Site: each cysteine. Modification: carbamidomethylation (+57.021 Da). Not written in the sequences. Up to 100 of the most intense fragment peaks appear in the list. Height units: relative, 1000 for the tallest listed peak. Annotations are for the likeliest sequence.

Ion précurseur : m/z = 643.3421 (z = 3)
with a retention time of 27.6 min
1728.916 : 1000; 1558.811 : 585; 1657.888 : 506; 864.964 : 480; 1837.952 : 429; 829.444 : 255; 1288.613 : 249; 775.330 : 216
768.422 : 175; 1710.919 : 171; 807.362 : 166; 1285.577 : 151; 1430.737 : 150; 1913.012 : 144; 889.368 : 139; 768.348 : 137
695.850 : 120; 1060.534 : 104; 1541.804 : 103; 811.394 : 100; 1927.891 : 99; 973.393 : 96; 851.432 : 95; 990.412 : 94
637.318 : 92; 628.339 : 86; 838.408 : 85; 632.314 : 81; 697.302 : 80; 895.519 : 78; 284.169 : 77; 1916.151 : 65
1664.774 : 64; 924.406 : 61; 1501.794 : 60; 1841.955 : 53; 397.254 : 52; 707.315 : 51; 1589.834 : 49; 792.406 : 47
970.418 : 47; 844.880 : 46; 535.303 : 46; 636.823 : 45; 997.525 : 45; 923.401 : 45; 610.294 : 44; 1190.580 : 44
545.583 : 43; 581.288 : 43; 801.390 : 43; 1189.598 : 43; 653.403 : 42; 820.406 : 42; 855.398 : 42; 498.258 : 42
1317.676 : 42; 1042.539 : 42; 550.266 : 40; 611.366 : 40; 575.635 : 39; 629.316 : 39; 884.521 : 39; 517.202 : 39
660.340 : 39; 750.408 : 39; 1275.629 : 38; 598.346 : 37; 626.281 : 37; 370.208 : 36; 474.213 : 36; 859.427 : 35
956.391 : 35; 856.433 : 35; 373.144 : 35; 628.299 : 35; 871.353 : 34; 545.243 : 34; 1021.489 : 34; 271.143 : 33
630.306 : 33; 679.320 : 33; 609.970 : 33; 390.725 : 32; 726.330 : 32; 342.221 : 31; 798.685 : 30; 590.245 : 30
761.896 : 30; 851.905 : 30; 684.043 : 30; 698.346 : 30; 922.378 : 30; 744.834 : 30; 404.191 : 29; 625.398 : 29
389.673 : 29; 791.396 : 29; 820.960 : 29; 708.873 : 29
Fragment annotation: y2+ +HK at 284.169, y3+ +L at 397.254, y6+ +EEL at 768.422, y8+ +EY at 1060.534, y10+ +KE at 1317.676, y11+ +L at 1430.737, y12+ +A at 1501.794, y13+ +G at 1558.811, y14+ +V at 1657.888, y14++ at 829.444, y15+ +A at 1728.916, y15++ at 864.964, b3+ +AQA at 271.143, b4+ +V at 370.208, b6+ +GA at 498.258, b10+ at 997.525, y6-H2O+ at 750.408, y8-H2O+ at 1042.539, y13-NH3+ at 1541.804, y15-H2O+ at 1710.919, y15-NH3++ at 856.433
Assignment: AQAVGALKEEYEELLHK
Match probability: 99%
Not ruled out: none in contention
Calculated mass: 1927.0051 Da
From protein: Myosin phosphatase Rho-interacting protein (Mprip, Q5SWZ5)
Position in protein: 1724-1740
Protein's organism: Mus musculus
Measured neutral mass: 1927.004 Da
Order taken from the database: A1-Q2, K8-E9, E12-L14, H16-K17

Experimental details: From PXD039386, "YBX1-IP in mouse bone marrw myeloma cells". Sample from Mus musculus. Experimental condition: material: bone marrow myeloma cells; treatment: immunoprecipitation with anti-YBX1 antibody; extract: YBX1 immunoprecipitate, in-gel trypsin digest. Proteolysis was carried out with trypsin. Note that the data were acquired on Q Exactive HF with CID fragmentation.